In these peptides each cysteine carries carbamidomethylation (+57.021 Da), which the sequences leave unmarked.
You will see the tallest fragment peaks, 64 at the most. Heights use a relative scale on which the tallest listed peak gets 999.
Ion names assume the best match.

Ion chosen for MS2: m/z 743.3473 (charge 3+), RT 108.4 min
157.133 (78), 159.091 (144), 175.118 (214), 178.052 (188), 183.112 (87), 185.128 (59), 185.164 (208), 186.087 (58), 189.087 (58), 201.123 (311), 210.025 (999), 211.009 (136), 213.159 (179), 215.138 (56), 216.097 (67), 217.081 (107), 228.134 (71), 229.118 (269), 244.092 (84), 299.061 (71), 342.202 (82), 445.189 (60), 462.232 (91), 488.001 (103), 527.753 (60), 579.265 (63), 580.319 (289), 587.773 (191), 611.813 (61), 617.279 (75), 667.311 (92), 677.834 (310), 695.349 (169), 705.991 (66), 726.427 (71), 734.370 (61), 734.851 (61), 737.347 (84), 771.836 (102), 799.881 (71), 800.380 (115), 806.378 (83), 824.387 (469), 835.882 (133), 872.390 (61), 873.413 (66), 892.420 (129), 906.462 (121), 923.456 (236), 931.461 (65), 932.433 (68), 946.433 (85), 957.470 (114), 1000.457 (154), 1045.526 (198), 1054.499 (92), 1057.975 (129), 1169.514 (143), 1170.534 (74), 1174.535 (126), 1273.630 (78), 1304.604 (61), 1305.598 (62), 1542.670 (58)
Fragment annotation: 580.32: y4, 695.35: y5, 824.39: y6, 923.46: y7, 462.23: y7 2+, 1054.50: y8, 527.75: y8 2+, 1169.51: y9, 1542.67: y12, 771.84: y12 2+, 835.88: y13 2+, 892.42: y14 2+, 1000.46: y16 2+, 667.31: y16 3+, 1057.98: y17 2+, 229.12: b2, 445.19: b4, 931.46: b8, 1174.54: b10, 587.77: b10 2+, 1305.60: b11, 806.38: y6-H2O, 579.27: b10-NH3 2+, 201.12: a2, 737.35: prec-H2O 3+, 189.09: int SE-CO, 216.10: int QD-CO, 217.08: int SE, 244.09: int QD
Matches:
- LDSELKNMQDMVEDYRNK	99%
Elemental formula: C92H150N26O34S2
Mass error: -2.2 ppm
Intensity explained: 47%
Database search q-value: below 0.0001
Protein match: Keratin, type II cytoskeletal 1 (KRT1, P04264)
Position in protein: 252-269
Taxon: Homo sapiens
Stretches of unproven order: S3-E4, N7-M8, Y15-K18

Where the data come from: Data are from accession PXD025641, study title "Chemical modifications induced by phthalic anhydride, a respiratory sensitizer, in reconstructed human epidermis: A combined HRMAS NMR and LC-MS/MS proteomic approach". The sample was obtained from Homo sapiens. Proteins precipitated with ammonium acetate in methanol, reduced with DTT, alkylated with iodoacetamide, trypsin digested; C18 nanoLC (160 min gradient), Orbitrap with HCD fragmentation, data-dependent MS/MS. The sample: material: reconstructed human epidermis. The proteins were cleaved with trypsin. Run on Q Exactive HF.